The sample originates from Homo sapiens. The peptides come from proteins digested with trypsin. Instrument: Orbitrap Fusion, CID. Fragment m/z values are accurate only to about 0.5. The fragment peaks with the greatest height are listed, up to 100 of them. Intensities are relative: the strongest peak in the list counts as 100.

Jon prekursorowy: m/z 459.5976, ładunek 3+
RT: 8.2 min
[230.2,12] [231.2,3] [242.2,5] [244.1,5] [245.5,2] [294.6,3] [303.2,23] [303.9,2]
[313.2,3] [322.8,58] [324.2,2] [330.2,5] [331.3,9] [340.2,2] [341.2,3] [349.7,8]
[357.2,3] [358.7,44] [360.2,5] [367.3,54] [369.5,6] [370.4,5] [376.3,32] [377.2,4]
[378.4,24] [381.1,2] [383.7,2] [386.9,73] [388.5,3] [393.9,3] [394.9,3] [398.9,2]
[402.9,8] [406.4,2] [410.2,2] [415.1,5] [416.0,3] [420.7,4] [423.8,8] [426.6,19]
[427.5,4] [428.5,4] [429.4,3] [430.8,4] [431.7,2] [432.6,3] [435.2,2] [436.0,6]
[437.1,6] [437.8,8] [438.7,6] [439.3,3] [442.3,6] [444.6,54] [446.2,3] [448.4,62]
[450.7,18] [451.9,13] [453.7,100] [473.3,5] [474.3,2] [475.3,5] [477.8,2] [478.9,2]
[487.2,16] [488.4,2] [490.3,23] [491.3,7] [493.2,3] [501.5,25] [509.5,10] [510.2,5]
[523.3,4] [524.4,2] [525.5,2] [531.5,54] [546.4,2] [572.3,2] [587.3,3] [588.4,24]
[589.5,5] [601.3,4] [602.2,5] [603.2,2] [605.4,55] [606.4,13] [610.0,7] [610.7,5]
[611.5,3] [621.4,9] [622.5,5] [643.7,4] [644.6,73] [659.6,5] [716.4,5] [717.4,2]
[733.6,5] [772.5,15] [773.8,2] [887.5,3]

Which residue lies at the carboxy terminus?
Residue: lysine (K).

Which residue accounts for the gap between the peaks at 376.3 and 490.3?
The spacing comes out at 114.0. That corresponds to asparagine (N), residue mass 114.0.

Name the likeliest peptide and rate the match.
[TMT6plex]-SDVLQDNK[TMT6plex]
Confidence: near certain, 98%
Close rivals: n/a

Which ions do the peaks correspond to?
303.2 → y3(2+)
322.8 → b4(2+)
367.3 → y4(2+)
376.3 → y1
377.2 → y1 isotope
386.9 → b5(2+)
423.8 → y5(2+)
444.6 → b6(2+)
453.7 → parent-H2O(3+)
490.3 → y2
491.3 → y2 isotope
501.5 → b7(2+)
588.4 → y3-NH3
589.5 → y3-NH3 isotope
605.4 → y3
606.4 → y3 isotope
644.6 → b4
772.5 → b5
887.5 → b6

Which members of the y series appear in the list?
y1, y2, y3, y4 and y5.

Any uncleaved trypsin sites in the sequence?
Count: 0.

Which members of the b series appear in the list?
b4, b5, b6 and b7.